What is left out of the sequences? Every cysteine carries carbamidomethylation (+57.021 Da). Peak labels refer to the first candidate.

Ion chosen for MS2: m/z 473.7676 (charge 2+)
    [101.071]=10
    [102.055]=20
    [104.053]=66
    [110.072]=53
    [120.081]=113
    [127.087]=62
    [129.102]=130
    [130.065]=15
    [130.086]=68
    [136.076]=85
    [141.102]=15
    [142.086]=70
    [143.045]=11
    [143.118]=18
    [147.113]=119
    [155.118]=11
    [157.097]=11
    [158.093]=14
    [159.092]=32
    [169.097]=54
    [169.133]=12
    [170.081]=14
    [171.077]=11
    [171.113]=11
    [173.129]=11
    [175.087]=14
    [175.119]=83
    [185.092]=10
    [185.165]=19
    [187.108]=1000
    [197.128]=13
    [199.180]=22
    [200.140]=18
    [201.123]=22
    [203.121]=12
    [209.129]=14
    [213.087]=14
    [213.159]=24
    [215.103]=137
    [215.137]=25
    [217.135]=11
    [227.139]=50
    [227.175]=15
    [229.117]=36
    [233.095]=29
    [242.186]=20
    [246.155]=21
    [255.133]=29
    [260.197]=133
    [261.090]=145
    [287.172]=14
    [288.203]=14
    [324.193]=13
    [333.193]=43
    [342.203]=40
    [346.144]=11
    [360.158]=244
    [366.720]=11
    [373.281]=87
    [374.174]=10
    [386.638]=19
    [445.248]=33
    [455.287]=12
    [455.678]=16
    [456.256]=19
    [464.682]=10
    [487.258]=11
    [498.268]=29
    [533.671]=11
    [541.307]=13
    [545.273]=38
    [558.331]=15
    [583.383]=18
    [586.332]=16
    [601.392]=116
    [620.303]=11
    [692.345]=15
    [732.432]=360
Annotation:
y1 +K	147.113
y2 +L	260.197
y3 +I	373.281
y5 +EV	601.392
y6 +M	732.432
y6++	366.720
b2 +DV	215.103
b3 +M	346.144
y1-H2O	129.102
y1-NH3	130.086
y2-H2O	242.186
y5-H2O	583.383
a2	187.108
int(VI-CO)	185.165
int(IL-CO)	199.180
int(EV-CO)	201.123
int(VI)	213.159
int(IL)	227.175
int(EV)	229.117
int(ME-CO)	233.095
int(ME)	261.090
int(EVI-H2O)	324.193
int(EVI)	342.203
int(VME)	360.158
int(EVIL)	455.287
E immonium	102.055
M immonium	104.053
Peptide call: DVMEVILK (95%)
Explained intensity: 69% | Cleavages seen: 5 of 7 | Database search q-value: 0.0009 | From protein: L-2-hydroxyglutarate dehydrogenase, mitochondrial (L2hgdh, Q91YP0) | Residues: 348-355 | Residues whose order the peaks leave open: D1-V2, E4-V5

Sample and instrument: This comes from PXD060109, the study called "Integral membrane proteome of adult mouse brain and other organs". Sample source (organism): Mus musculus. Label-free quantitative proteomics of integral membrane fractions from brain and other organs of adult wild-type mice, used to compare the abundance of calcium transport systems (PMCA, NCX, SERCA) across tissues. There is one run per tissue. Recorded for this sample: genotype: wild type; material: skeletal muscle; extract: integral membrane fraction (carbonate-extracted); time: adult. For digestion, trypsin was used.